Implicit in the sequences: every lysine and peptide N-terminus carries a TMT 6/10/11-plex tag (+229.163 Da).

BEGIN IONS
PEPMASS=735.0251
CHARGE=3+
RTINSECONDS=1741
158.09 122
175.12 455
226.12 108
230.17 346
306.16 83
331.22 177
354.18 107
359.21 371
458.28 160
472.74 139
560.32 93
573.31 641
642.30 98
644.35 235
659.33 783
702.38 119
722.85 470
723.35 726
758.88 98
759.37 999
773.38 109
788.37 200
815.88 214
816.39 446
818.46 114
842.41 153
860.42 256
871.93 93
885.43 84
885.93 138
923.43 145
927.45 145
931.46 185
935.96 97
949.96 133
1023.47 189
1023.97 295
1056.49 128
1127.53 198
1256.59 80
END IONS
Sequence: EVDADTAQAEREPQQMR
Estimated probability: 0.99
Mods: only the fixed ones
Chemical formula: C86[13C]4H148N27[15N]O34S
Calculated monoisotopic mass: 2202.0538 Da
Bond coverage: 13 of 16
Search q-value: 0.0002
Species: Drosophila melanogaster
Neutral mass: 2202.053 Da
Residues the ladder does not order: Q8-E10, P13-Q14
Ion assignments:
* 158.09 = y1-NH3
* 175.12 = y1
* 226.12 = int(PQ)
* 230.17 = tag ion
* 306.16 = y2
* 331.22 = a1
* 354.18 = int(PQQ)
* 359.21 = b1
* 458.28 = b2
* 472.74 = y7++
* 573.31 = b3
* 642.30 = y5-NH3
* 644.35 = b4
* 659.33 = y5
* 722.85 = y12++
* 723.35 = y12++ 13C
* 759.37 = b5
* 788.37 = y6
* 815.88 = y14++
* 842.41 = b6-H2O
* 860.42 = b6
* 885.43 = b14++
* 885.93 = b14++ 13C
* 927.45 = y7-NH3
* 931.46 = b7
* 1056.49 = y8-NH3
* 1127.53 = y9-NH3

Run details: The origin of the sample is Drosophila melanogaster. Conditions of this sample: run type: fraction series; strain: w1118; material: thorax (skeletal muscle), male; mixed conditions: age 1 week and 8 weeks; fraction: 14. The proteins underwent trypsin digestion. Peptides were fragmented with HCD and the spectra were recorded on Orbitrap Fusion.